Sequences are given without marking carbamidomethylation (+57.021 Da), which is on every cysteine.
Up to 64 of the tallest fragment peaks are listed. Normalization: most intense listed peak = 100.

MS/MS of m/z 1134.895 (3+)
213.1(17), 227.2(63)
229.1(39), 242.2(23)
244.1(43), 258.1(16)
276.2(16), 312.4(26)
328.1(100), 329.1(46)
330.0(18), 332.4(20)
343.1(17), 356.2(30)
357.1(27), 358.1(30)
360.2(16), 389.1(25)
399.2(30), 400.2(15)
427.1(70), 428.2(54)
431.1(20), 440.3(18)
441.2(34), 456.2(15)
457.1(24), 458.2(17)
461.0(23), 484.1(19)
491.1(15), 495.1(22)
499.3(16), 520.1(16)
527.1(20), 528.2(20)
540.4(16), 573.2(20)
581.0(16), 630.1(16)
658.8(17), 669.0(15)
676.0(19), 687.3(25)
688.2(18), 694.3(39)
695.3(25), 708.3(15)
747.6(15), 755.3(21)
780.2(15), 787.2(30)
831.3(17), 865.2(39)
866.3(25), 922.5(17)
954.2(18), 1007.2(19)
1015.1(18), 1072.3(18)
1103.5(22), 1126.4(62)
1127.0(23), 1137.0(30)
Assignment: AGDLVAVSGMEDINVGETVCPVDHQDPLPVLR (0.60)
Measured neutral mass: 3401.663 Da
Ions assigned: 244.1 [b3]; 456.2 [b5]; 484.1 [y4]; 527.1 [b6]; 694.3 [y6]

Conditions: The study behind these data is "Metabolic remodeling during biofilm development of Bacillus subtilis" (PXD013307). Species of origin: Bacillus subtilis subsp. subtilis NCIB 3610 = ATCC 6051 = DSM 10. Sample details: strain: NCIB 3610; material: pellicle biofilm cells; time: 32 h. The proteins underwent trypsin digestion. The spectra were recorded with HCD fragmentation. Expect fragment mass errors of up to 0.5 m/z.